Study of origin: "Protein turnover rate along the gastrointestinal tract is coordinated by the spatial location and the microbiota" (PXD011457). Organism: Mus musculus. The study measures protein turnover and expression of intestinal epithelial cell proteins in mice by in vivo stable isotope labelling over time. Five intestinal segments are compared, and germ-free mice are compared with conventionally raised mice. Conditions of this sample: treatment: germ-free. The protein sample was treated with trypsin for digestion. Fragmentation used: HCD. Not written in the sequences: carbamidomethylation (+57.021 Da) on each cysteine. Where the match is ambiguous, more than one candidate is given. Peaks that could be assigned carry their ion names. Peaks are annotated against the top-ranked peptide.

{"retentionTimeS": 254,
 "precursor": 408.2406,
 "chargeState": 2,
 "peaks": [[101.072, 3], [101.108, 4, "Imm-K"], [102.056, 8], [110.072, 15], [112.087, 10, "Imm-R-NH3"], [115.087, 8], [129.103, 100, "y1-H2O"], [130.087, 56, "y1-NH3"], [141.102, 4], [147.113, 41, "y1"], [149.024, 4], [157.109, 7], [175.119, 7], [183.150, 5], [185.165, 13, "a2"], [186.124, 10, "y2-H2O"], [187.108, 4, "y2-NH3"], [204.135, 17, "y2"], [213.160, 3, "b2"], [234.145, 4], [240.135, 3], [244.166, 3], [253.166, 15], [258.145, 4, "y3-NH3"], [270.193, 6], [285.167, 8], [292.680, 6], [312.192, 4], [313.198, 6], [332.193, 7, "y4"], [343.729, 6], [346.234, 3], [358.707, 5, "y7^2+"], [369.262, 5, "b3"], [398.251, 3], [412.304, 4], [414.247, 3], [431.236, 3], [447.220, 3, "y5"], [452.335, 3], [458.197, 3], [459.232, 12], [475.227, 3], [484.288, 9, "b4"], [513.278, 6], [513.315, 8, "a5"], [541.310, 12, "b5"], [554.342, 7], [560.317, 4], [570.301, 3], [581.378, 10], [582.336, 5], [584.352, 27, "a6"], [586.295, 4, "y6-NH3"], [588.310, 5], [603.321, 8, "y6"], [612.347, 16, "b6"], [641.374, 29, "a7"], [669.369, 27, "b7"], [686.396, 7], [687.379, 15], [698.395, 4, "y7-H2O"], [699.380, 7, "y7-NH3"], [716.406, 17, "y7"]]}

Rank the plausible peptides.
VLRDGAGK
Confidence: almost certain